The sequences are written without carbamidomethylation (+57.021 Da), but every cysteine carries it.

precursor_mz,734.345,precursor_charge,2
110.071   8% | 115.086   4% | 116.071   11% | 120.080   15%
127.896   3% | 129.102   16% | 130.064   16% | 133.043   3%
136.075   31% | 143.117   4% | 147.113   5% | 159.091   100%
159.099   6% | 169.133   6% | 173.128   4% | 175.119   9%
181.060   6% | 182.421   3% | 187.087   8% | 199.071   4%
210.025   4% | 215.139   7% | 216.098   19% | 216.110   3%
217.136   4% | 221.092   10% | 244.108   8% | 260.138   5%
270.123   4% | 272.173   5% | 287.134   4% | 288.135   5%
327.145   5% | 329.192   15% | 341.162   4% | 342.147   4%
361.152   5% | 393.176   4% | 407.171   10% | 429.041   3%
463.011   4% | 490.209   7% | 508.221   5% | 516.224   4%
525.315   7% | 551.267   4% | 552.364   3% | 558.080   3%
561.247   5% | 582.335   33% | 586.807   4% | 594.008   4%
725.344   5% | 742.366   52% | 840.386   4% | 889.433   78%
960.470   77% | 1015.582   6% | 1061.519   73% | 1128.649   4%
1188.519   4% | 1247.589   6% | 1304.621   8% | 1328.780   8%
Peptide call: YGWTAFCGPVGPR [99%]
Modifications: only the fixed ones
Elemental formula: C68H94N18O17S
Neutral mass: 1466.675 Da
Stretches of unproven order: P9-V10
Assignments: 175.119 = y1, 272.173 = y2, 329.192 = y3, 525.315 = y5, 582.335 = y6, 742.366 = y7, 889.433 = y8, 960.470 = y9, 1061.519 = y10, 1247.589 = y11, 1304.621 = y12, 221.092 = b2, 407.171 = b3, 508.221 = b4, 490.209 = b4-H2O, 561.247 = b5-H2O, 725.344 = parent-H2O++, 244.108 = internal-GW, 260.138 = internal-WT-CO, 270.123 = internal-WT-H2O, 288.135 = internal-WT, 120.080 = imm(F), 133.043 = imm(C(cam)), 136.075 = imm(Y), 159.091 = imm(W)

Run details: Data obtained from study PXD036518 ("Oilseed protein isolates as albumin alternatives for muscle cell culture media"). Protein digestion was performed with trypsin. Mass spectrometer: Orbitrap Exploris 480. Fragmentation method: HCD.